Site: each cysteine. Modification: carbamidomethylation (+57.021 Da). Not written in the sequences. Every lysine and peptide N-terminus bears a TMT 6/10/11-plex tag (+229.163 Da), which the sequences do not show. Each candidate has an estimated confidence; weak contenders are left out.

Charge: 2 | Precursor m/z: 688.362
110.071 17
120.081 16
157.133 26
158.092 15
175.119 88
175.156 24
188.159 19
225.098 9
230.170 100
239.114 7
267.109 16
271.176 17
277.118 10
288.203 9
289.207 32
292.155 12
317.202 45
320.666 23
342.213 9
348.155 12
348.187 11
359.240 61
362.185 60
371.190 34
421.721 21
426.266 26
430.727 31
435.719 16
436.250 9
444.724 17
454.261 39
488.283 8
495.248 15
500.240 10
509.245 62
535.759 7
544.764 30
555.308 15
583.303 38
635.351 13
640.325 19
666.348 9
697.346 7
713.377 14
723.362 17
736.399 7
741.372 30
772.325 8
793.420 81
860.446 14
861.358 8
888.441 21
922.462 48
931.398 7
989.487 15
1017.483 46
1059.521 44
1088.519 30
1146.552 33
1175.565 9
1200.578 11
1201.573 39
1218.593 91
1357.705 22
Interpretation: SHEGTFEAIR 99%
Mods: only the fixed ones; Matched intensity: 74%; Bond coverage: 9 of 9; Protein match: Collagen alpha-2(VI) chain (Col6a2, Q02788); Species: Mus musculus; Stretches of unproven order: none
Explained peaks:
175.119 y1
288.203 y2
359.240 y3
488.283 y4
635.351 y5
736.399 y6
793.420 y7
922.462 y8
1059.521 y9
317.202 b1
454.261 b2
583.303 b3
640.325 b4
741.372 b5
371.190 b5 2+
888.441 b6
444.724 b6 2+
1017.483 b7
509.245 b7 2+
1088.519 b8
544.764 b8 2+
158.092 y1-NH3
271.176 y2-NH3
342.213 y3-NH3
436.250 b2-H2O
723.362 b5-H2O
362.185 b5-H2O 2+
435.719 b6-H2O 2+
500.240 b7-H2O 2+
535.759 b8-H2O 2+
289.207 a1
426.266 a2
555.308 a3
713.377 a5
860.446 a6
989.487 a7
239.114 int. HE-CO
267.109 int. HE
277.118 int. FE
348.155 int. FEA
110.071 immonium H
120.081 immonium F
230.170 tag ion

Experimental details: The sample was sourced from Mus musculus. Enzyme used for proteolysis: trypsin. The spectra were recorded on Orbitrap Fusion Lumos.